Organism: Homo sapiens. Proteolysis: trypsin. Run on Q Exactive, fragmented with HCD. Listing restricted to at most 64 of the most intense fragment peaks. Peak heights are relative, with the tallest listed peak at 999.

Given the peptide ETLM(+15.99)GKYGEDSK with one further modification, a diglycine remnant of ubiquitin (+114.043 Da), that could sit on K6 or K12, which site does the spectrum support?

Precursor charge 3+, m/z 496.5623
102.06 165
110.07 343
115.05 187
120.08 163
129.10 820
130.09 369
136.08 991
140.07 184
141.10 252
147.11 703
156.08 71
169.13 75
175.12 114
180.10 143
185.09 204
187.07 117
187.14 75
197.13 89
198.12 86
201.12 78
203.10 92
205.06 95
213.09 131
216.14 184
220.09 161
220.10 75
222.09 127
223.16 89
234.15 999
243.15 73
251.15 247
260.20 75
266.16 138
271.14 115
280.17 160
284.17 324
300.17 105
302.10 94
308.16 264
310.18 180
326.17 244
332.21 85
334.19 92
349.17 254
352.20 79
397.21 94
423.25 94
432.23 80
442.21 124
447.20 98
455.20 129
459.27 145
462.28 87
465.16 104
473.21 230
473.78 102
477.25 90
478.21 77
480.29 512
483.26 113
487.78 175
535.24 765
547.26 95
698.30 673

K6 accounts for y1 at 147.11, y2 at 234.15 and y5 at 535.24, which K12 cannot do. The position is K6, as in ETLM(+15.99)GK(+114.04)YGEDSK.

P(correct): 99%
Fragment ions: 102.06 = a1; 129.10 = y1-H2O; 130.09 = y1-NH3; 136.08 = immonium Y; 147.11 = y1; 187.07 = internal GE; 203.10 = a2; 205.06 = internal M(+15.99)G; 213.09 = b2-H2O; 216.14 = y2-H2O; 234.15 = y2; 300.17 = internal GK(+114.04); 302.10 = internal GED; 326.17 = b3-H2O; 349.17 = y3; 447.20 = internal M(+15.99)GK(+114.04); 465.16 = internal YGED; 473.21 = b4-H2O; 478.21 = y4; 535.24 = y5; 698.30 = y6